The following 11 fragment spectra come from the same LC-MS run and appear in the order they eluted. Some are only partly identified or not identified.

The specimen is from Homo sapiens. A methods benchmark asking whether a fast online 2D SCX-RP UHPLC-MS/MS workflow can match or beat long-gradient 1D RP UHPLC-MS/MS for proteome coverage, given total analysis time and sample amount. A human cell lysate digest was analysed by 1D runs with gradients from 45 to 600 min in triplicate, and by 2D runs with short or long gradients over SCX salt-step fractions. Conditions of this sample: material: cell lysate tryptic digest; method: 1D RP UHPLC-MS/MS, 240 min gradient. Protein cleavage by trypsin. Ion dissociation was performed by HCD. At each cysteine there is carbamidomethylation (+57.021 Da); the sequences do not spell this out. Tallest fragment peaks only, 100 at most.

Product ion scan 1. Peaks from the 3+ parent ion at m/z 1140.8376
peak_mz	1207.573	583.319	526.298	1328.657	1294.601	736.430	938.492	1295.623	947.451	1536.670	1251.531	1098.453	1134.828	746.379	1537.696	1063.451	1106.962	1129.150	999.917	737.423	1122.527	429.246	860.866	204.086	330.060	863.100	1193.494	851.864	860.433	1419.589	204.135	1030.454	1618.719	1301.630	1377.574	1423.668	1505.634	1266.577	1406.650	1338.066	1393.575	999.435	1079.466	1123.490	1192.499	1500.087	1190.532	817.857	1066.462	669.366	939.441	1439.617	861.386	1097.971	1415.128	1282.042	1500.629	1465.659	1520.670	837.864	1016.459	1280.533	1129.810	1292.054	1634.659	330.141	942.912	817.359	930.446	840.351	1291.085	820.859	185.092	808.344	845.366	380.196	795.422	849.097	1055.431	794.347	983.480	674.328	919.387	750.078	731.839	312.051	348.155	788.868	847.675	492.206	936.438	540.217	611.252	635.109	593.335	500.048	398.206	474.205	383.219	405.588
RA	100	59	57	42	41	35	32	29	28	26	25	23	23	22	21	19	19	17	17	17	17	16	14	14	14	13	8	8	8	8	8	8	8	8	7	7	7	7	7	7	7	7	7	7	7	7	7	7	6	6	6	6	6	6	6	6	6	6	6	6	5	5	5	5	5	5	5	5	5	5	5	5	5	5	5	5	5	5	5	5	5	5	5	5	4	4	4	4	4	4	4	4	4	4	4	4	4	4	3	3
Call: PSYGSGYQSHQGQQQSYNQSPYSNYGPPQGK selected as M+1 [fair, 70%]; else PSYGSGYQSHQGQQQSYN(+0.98)QSPYSNYGPPQGK [speculative, 15%]; else PSYGSGYQSHQGQQQSYNQ(+0.98)SPYSNYGPPQGK [speculative, 5%]
Protein match: Interleukin enhancer-binding factor 3 (ILF3, Q12906)
Protein positions: 743-773
Assignments under the best match: 204.135 = y2; 429.246 = y4; 526.298 = y5; 583.319 = y6; 746.379 = y7; 860.433 = y8; 947.451 = y9; 1207.573 = y11; 1294.601 = y12; 1536.670 = y28^2+; 185.092 = b2; 348.155 = b3; 492.206 = b5; 840.351 = b8; 1192.499 = b11; 1377.574 = b13; 1505.634 = b14; 817.359 = b15^2+; 860.866 = b16^2+; 999.435 = b18^2+; 1063.451 = b19^2+; 1106.962 = b20^2+; 1280.533 = b23^2+; 1190.532 = y11-17; 1282.042 = y23-17^2+; 330.141 = b3-18; 474.205 = b5-18; 808.344 = b15-18^2+; 851.864 = b16-18^2+; 1097.971 = b20-18^2+; 1098.453 = b20-17^2+; 1134.828 = precursor-17^3+; 817.857 = b15^2+ iso1; 1193.494 = b11 iso1

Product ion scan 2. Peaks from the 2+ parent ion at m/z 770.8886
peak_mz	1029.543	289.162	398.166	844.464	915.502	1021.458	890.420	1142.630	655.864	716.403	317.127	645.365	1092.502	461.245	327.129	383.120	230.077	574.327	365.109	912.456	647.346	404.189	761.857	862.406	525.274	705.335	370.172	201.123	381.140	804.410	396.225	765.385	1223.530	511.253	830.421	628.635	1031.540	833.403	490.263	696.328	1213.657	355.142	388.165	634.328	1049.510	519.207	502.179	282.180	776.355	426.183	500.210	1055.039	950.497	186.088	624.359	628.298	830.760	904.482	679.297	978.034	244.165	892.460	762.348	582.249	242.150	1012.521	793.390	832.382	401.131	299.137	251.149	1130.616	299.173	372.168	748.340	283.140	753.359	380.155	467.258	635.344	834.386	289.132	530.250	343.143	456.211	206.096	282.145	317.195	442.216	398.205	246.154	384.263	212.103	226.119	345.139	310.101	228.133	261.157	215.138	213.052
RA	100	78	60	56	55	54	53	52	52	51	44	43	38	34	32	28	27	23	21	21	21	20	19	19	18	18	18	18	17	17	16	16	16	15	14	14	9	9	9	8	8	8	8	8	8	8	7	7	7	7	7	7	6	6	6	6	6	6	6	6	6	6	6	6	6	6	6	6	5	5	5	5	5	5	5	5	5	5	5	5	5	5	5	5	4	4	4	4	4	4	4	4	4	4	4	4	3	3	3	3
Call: DNPALNAQAALSQAR selected as M+1 [good, 90%]
Modifications: none
Elemental formula: C63H106N22O23
Protein match: Protein ZNRD2 (ZNRD2, O60232)
Protein positions: 83-97
Assignments: 246.154 = y2; 461.245 = y4; 574.327 = y5; 645.365 = y6; 716.403 = y7; 844.464 = y8; 915.502 = y9; 1029.543 = y10; 1142.630 = y11; 1213.657 = y12; 655.864 = y13^2+; 230.077 = b2; 327.129 = b3; 398.166 = b4; 511.253 = b5; 696.328 = b7; 1012.521 = y10-17; 647.346 = y13-17^2+; 213.052 = b2-17; 310.101 = b3-17; 380.155 = b4-18; 381.140 = b4-17; 679.297 = b7-17; 299.137 = a3; 370.172 = a4; 186.088 = int NA; 201.123 = int LS; 212.103 = int NP; 228.133 = int LN; 282.180 = int PAL; 283.140 = int NPA; 299.173 = int ALN; 396.225 = int NPAL; 467.258 = int PALNA

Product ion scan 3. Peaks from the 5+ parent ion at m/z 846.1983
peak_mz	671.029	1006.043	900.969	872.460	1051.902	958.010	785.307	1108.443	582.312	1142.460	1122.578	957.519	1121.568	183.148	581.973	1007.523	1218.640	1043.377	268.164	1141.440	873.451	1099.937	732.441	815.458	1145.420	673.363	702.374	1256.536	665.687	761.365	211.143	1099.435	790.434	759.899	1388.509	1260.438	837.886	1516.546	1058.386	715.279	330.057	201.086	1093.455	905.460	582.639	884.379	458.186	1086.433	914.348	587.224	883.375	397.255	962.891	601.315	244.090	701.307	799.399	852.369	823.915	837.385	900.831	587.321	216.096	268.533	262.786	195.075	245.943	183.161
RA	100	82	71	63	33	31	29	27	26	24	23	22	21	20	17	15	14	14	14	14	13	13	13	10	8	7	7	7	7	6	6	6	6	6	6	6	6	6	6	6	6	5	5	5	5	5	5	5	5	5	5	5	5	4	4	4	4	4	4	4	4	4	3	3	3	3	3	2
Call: GAAEEEQQDSGSEPRGDEDDIPLGPQSNVSLLDQHQHLK selected as M+1 [good, 90%]
Modifications: none
Elemental formula: C174H273N53O70
Protein match: Probable ATP-dependent RNA helicase DDX41 (DDX41, Q9UJV9)
Protein positions: 57-95
Assignments: 397.255 = y3; 790.434 = y6; 905.460 = y7; 1218.640 = y10; 759.899 = y13^2+; 872.460 = y15^2+; 581.973 = y15^3+; 900.969 = y16^2+; 957.519 = y17^2+; 1006.043 = y18^2+; 671.029 = y18^3+; 458.186 = b5; 587.224 = b6; 715.279 = b7; 1051.902 = b20^2+; 1108.443 = b21^2+; 601.315 = y10-17^2+; 1043.377 = b20-17^2+; 1099.435 = b21-18^2+; 1099.937 = b21-17^2+; 183.148 = int IP-28; 201.086 = int AE; 211.143 = int IP; 216.096 = int QS; 244.090 = int QD; 268.164 = int PLG; 582.312 = y15^3+ iso1

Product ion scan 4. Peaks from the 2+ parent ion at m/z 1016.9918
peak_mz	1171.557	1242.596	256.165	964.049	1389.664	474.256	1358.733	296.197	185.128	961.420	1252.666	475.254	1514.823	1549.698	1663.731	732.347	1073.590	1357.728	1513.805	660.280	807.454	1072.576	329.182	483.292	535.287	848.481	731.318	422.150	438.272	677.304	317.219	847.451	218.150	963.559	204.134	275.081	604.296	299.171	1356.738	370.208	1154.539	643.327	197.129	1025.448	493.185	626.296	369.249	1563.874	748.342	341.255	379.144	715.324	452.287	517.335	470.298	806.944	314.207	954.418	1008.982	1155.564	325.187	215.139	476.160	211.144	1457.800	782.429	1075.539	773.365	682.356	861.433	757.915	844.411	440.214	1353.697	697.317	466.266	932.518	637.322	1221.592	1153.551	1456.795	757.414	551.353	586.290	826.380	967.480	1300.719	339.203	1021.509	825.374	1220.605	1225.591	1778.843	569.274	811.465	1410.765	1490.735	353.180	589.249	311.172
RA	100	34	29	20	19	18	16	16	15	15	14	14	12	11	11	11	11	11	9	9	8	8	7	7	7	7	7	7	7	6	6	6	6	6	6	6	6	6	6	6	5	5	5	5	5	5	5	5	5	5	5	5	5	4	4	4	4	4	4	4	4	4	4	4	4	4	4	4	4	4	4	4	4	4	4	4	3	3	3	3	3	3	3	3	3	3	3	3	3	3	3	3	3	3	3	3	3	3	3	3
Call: ALALNCFAPINDQEGAEAK selected as M+1 [good, 90%]
Modifications: only the fixed ones
Elemental formula: C87H138N24O30S
Protein match: E3 ubiquitin-protein ligase UHRF1 (UHRF1, Q96T88)
Protein positions: 507-525
Assignments: 218.150 = y2; 475.254 = y5; 604.296 = y6; 732.347 = y7; 961.420 = y9; 1171.557 = y11; 586.290 = y11^2+; 1242.596 = y12; 1389.664 = y13; 1549.698 = y14; 1663.731 = y15; 185.128 = b2; 256.165 = b3; 369.249 = b4; 483.292 = b5; 643.327 = b6; 861.433 = b8; 329.182 = y3-18; 715.324 = y7-17; 1153.551 = y11-18; 1154.539 = y11-17; 466.266 = b5-17; 626.296 = b6-17; 773.365 = b7-17; 844.411 = b8-17; 341.255 = a4; 211.144 = int PI; 275.081 = int NC; 299.171 = int ALN; 325.187 = int PIN; 379.144 = int CFA; 422.150 = int NCF; 440.214 = int PIND; 493.185 = int NCFA; 697.317 = int PINDQE

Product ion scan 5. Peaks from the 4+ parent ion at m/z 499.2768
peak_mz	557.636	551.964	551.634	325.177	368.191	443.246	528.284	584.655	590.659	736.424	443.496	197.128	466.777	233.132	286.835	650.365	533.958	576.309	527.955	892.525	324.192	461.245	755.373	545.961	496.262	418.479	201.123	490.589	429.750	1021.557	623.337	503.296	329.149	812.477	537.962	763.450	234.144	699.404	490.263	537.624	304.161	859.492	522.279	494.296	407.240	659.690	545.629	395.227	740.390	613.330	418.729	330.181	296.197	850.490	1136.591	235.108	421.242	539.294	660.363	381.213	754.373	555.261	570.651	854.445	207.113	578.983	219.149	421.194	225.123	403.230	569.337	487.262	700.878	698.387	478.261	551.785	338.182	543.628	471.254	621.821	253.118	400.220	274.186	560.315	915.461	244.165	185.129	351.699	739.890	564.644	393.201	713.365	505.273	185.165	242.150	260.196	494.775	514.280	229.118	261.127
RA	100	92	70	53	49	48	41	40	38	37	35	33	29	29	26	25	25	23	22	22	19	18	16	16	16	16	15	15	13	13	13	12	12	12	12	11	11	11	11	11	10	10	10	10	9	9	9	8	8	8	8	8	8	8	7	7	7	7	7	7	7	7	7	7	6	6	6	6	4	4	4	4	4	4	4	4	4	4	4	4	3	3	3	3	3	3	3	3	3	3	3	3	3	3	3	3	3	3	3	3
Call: (-17.03)-QLVALLRDEDRLREER [firm, 99%]
Modifications: cyclisation to pyroglutamate on the N-terminus
Elemental formula: C84H144N28O28
Protein match: Epsin-1 (EPN1, Q9Y6I3)
Protein positions: 129-144
Assignments: 304.161 = y2; 351.699 = y5^2+; 429.750 = y6^2+; 286.835 = y6^3+; 487.262 = y7^2+; 325.177 = y7^3+; 551.785 = y8^2+; 368.191 = y8^3+; 496.262 = y11^3+; 533.958 = y12^3+; 557.636 = y13^3+; 418.479 = y13^4+; 590.659 = y14^3+; 443.246 = y14^4+; 225.123 = b2; 324.192 = b3; 395.227 = b4; 892.525 = b8; 1021.557 = b9; 1136.591 = b10; 478.261 = y7-18^2+; 207.113 = b2-18; 197.128 = a2; 296.197 = a3; 494.775 = precursor-18^4+; 418.729 = y13^4+ iso1; 443.496 = y14^4+ iso1

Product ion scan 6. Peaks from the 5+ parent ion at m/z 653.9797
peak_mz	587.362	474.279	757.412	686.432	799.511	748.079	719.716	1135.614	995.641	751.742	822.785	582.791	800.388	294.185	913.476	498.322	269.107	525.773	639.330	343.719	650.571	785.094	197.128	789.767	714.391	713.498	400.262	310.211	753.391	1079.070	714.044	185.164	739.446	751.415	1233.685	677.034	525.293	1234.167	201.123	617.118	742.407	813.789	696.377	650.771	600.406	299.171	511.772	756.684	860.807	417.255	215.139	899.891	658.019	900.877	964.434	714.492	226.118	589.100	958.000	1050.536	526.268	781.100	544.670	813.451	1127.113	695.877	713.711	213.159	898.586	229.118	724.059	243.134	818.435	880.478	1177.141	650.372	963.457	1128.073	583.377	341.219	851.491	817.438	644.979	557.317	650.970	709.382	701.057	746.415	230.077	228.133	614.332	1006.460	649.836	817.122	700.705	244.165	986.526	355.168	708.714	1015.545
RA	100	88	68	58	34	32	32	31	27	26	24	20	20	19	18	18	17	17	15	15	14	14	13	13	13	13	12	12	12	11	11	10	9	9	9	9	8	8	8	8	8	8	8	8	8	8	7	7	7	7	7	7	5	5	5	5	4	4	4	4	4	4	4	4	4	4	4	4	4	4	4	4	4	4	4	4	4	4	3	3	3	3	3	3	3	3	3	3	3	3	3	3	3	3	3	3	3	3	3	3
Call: IEASRNELHNLLDKPQLQGIPVLVLGNKR selected as M+1 [good, 90%]
Modifications: none
Elemental formula: C144H246N44O42
Protein match: ADP-ribosylation factor-like protein 8B (ARL8B, Q9NVJ2)
Protein positions: 104-132
Assignments: 417.255 = y3; 474.279 = y4; 587.362 = y5; 294.185 = y5^2+; 686.432 = y6; 343.719 = y6^2+; 799.511 = y7; 400.262 = y7^2+; 898.586 = y8; 995.641 = y9; 498.322 = y9^2+; 583.377 = y11^2+; 544.670 = y15^3+; 243.134 = b2; 800.388 = b7; 913.476 = b8; 1050.536 = b9; 525.773 = b9^2+; 582.791 = b10^2+; 639.330 = b11^2+; 695.877 = b12^2+; 753.391 = b13^2+; 817.438 = b14^2+; 986.526 = b17^2+; 658.019 = b17^3+; 700.705 = b18^3+; 1079.070 = b19^2+; 719.716 = b19^3+; 1135.614 = b20^2+; 757.412 = b20^3+; 789.767 = b21^3+; 1233.685 = b22^2+; 822.785 = b22^3+; 1127.113 = b20-17^2+; 215.139 = a2; 650.372 = precursor-17^5+; 185.164 = int VL-28; 197.128 = int PV; 201.123 = int LD-28; 213.159 = int VL; 226.118 = int PQ; 228.133 = int NL; 229.118 = int LD; 299.171 = int LQG; 310.211 = int IPV; 341.219 = int NLL; 650.571 = precursor-17^5+ iso1; 650.771 = precursor-17^5+ iso2; 650.970 = precursor-17^5+ iso3; 696.377 = b12^2+ iso1

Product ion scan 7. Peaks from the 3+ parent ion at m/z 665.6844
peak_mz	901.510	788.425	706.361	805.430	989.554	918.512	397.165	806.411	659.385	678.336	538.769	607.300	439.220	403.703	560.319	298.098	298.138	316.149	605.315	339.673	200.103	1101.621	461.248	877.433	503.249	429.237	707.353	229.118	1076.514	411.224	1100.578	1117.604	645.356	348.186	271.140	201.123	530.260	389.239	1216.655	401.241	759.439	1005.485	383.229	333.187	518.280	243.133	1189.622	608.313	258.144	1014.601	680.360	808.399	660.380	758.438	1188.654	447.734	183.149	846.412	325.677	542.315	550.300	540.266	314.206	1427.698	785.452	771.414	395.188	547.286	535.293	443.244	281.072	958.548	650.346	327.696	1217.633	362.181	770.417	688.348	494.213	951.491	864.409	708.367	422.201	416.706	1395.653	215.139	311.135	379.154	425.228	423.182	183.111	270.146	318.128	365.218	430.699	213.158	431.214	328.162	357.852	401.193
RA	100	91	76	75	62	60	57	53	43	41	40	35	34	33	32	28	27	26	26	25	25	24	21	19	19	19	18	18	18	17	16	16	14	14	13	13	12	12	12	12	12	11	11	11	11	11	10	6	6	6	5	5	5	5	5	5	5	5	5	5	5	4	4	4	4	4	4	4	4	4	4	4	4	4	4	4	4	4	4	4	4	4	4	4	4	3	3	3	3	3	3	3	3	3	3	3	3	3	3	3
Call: CHVPLAQAQALVTSELEK selected as M+1 [good, 90%]
Modifications: only the fixed ones
Elemental formula: C86H144N24O28S
Protein match: Protein FAM136A (FAM136A, Q96C01)
Protein positions: 57-74
Assignments: 389.239 = y3; 518.280 = y4; 605.315 = y5; 706.361 = y6; 805.430 = y7; 918.512 = y8; 989.554 = y9; 1117.604 = y10; 1188.654 = y11; 298.098 = b2; 397.165 = b3; 494.213 = b4; 607.300 = b5; 678.336 = b6; 339.673 = b6^2+; 403.703 = b7^2+; 877.433 = b8; 439.220 = b8^2+; 1005.485 = b9; 503.249 = b9^2+; 1076.514 = b10; 538.769 = b10^2+; 1189.622 = b11; 258.144 = y2-18; 688.348 = y6-18; 1100.578 = y10-17; 550.300 = y10-18^2+; 650.346 = y12-17^2+; 379.154 = b3-18; 395.188 = b7-17^2+; 530.260 = b10-17^2+; 183.111 = int VT-18; 200.103 = int AQ; 201.123 = int VT; 213.158 = int LV; 215.139 = int EL-28; 243.133 = int EL; 271.140 = int AQA; 314.206 = int LVT; 318.128 = int TSE; 328.162 = int QAQ; 401.241 = int LVTS; 431.214 = int TSEL

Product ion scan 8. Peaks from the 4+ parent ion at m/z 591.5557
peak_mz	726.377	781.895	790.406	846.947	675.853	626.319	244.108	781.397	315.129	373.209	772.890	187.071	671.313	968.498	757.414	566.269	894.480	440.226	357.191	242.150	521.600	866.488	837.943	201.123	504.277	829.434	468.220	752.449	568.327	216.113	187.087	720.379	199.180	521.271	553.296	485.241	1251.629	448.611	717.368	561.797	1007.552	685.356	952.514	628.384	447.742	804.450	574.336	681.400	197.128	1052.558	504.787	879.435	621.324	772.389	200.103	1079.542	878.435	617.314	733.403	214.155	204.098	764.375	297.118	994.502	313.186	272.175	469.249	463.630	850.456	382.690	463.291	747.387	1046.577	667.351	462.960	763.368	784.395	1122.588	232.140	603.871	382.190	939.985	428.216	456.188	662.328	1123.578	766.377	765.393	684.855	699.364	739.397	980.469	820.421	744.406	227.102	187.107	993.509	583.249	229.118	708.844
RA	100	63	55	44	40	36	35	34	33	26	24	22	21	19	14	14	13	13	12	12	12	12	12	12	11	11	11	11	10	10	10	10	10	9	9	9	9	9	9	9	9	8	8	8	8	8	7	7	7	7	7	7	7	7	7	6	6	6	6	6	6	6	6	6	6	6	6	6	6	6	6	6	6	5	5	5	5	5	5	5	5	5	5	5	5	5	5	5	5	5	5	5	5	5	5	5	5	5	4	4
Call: DAQIGWIQTVEDLHERVPEK [firm, 99%]
Modifications: none
Elemental formula: C104H163N29O34
Protein match: Rab3 GTPase-activating protein non-catalytic subunit (RAB3GAP2, Q9H2M9)
Protein positions: 427-446
Assignments: 373.209 = y3; 187.107 = y3^2+; 757.414 = y6; 894.480 = y7; 447.742 = y7^2+; 1007.552 = y8; 1122.588 = y9; 561.797 = y9^2+; 1251.629 = y10; 626.319 = y10^2+; 675.853 = y11^2+; 726.377 = y12^2+; 790.406 = y13^2+; 846.947 = y14^2+; 939.985 = y15^2+; 968.498 = y16^2+; 187.071 = b2; 315.129 = b3; 428.216 = b4; 671.313 = b6; 784.395 = b7; 617.314 = y10-18^2+; 717.368 = y12-18^2+; 781.397 = y13-18^2+; 781.895 = y13-17^2+; 837.943 = y14-18^2+; 297.118 = b3-18; 197.128 = int VP; 200.103 = int AQ; 201.123 = int TV; 214.155 = int QI-28; 216.113 = int GW-28; 227.102 = int PE; 229.118 = int VE; 242.150 = int QI; 244.108 = int GW; 313.186 = int AQI; 357.191 = int IGW

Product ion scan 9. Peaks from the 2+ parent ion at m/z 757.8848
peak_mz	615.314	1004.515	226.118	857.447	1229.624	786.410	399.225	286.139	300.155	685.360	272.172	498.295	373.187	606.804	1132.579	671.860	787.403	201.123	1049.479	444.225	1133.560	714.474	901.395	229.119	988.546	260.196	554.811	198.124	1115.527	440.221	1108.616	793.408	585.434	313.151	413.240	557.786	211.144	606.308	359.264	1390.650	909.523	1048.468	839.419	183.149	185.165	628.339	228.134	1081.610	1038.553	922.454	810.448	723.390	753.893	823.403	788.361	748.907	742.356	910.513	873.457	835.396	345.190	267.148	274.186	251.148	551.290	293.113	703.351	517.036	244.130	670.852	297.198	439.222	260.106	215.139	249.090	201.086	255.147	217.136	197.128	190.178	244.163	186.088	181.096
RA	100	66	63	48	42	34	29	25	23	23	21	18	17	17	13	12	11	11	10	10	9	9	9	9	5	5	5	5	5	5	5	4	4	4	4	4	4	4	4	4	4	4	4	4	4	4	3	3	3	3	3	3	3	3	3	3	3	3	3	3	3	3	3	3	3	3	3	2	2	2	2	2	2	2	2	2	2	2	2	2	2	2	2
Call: (+43.01)-ELPQFATGENLPR [firm, 99%]
Modifications: carbamylation on the N-terminus
Elemental formula: C66H103N19O22
Protein match: Apoptosis inhibitor 5 (API5, Q9BZZ5)
Protein positions: 85-97
Assignments: 272.172 = y2; 628.339 = y5; 685.360 = y6; 786.410 = y7; 857.447 = y8; 1004.515 = y9; 1132.579 = y10; 1229.624 = y11; 615.314 = y11^2+; 671.860 = y12^2+; 286.139 = b2; 255.147 = y2-17; 557.786 = y10-18^2+; 606.308 = y11-18^2+; 606.804 = y11-17^2+; 183.149 = int LP-28; 198.124 = int PQ-28; 211.144 = int LP; 226.118 = int PQ; 228.134 = int NL; 373.187 = int PQF; 444.225 = int PQFA

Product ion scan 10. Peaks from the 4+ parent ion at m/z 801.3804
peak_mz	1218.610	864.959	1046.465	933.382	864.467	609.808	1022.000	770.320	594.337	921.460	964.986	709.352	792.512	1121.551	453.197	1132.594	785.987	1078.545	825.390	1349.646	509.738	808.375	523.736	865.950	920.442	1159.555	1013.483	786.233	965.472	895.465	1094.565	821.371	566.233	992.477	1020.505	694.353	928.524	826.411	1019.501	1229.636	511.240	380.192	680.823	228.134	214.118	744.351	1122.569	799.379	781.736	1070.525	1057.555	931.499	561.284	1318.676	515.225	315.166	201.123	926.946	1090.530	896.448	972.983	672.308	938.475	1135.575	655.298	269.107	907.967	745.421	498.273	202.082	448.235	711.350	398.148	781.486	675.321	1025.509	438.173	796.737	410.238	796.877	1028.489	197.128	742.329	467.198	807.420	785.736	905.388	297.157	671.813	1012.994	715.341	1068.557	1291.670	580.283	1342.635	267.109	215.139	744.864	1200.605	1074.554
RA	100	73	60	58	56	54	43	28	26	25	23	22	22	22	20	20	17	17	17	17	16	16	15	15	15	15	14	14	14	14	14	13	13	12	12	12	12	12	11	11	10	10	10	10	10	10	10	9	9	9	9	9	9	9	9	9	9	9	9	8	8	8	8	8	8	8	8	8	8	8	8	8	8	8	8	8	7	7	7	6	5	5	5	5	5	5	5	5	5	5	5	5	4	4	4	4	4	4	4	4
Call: ANDHQGFYLLNSIIEHMPPESVDQYRK selected as M+1 [good, 90%]
Modifications: none
Elemental formula: C142H213N39O44S
Protein match: Exportin-2 (CSE1L, P55060)
Protein positions: 742-768
Assignments: 594.337 = y4; 709.352 = y5; 895.465 = y7; 448.235 = y7^2+; 1121.551 = y9; 561.284 = y9^2+; 1218.610 = y10; 609.808 = y10^2+; 1349.646 = y11; 675.321 = y11^2+; 808.375 = y13^2+; 921.460 = y15^2+; 964.986 = y16^2+; 1022.000 = y17^2+; 1078.545 = y18^2+; 1318.676 = y22^2+; 438.173 = b4; 566.233 = b5; 770.320 = b7; 933.382 = b8; 467.198 = b8^2+; 1046.465 = b9; 523.736 = b9^2+; 1159.555 = b10; 580.283 = b10^2+; 680.823 = b12^2+; 926.946 = b16^2+; 992.477 = b17^2+; 1200.605 = y10-18; 799.379 = y13-18^2+; 1012.994 = y17-18^2+; 1013.483 = y17-17^2+; 515.225 = b9-17^2+; 1342.635 = b12-18; 671.813 = b12-18^2+; 672.308 = b12-17^2+; 742.329 = a7; 905.388 = a8; 796.877 = precursor-17^4+; 201.123 = int SI; 202.082 = int NS; 228.134 = int LN; 267.109 = int EH; 269.107 = int HM; 297.157 = int LNS-18; 315.166 = int LNS; 380.192 = int IEH; 398.148 = int EHM

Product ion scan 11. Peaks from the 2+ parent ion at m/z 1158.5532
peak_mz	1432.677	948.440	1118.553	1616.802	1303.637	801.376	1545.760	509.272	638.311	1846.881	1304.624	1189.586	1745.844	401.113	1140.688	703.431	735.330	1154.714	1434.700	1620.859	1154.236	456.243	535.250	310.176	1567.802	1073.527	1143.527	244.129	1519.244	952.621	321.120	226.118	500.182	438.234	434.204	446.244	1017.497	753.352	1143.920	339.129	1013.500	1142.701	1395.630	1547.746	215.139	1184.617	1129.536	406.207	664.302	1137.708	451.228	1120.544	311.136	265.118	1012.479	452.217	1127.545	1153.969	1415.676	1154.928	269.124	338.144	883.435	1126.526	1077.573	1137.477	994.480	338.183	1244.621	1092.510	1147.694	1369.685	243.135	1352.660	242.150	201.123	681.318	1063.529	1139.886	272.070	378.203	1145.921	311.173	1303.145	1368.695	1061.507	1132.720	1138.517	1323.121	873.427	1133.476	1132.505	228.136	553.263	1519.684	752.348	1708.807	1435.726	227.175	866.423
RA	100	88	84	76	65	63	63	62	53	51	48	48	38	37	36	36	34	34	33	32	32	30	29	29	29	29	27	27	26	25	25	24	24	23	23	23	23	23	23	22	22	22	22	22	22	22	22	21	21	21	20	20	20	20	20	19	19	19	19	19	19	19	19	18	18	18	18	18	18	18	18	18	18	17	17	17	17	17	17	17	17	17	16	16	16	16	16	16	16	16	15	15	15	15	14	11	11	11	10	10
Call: NGPSLTEALENAGIFYEAQYK selected as M+1 [good, 90%]
Modifications: none
Elemental formula: C104H155N25O35
Protein match: Regulation of nuclear pre-mRNA domain-containing protein 2 (RPRD2, Q5VT52)
Protein positions: 263-283
Assignments: 310.176 = y2; 438.234 = y3; 509.272 = y4; 638.311 = y5; 801.376 = y6; 948.440 = y7; 1118.553 = y9; 1189.586 = y10; 1303.637 = y11; 1432.677 = y12; 1545.760 = y13; 1616.802 = y14; 1745.844 = y15; 873.427 = y15^2+; 1846.881 = y16; 269.124 = b3; 883.435 = b9; 1012.479 = b10; 1126.526 = b11; 1063.529 = y19-18^2+; 1092.510 = y20-17^2+; 338.144 = b4-18; 339.129 = b4-17; 451.228 = b5-18; 452.217 = b5-17; 553.263 = b6-17; 681.318 = b7-18; 752.348 = b8-18; 753.352 = b8-17; 866.423 = b9-17; 994.480 = b10-18; 201.123 = int SL; 215.139 = int LT; 242.150 = int AGI; 243.135 = int LE